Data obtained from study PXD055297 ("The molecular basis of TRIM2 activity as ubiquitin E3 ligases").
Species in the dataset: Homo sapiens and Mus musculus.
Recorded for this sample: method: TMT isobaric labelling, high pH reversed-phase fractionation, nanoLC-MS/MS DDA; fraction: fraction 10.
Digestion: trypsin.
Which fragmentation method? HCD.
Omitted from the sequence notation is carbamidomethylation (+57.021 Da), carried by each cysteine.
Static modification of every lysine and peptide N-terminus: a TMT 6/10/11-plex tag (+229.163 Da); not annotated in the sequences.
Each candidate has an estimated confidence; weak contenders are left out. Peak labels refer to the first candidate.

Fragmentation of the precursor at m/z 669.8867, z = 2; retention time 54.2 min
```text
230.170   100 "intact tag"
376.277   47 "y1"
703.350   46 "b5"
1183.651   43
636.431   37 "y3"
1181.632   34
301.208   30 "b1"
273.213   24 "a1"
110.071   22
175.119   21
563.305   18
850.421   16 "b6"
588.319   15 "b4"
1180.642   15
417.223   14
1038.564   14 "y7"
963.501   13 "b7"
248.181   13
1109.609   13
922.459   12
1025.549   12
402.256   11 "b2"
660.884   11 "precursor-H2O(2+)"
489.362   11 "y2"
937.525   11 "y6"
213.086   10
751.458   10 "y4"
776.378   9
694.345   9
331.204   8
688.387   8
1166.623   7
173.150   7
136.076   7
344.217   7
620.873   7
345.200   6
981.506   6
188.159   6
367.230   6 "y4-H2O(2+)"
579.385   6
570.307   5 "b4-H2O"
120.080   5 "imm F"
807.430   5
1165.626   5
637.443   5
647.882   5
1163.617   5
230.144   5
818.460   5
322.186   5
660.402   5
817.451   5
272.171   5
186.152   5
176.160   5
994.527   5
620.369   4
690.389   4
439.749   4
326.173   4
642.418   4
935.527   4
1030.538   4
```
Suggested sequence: ATGEDFLK, probability 0.99
Modified residues: only the fixed ones | Precursor mass error: -0.6 ppm | Intensity explained: 50% | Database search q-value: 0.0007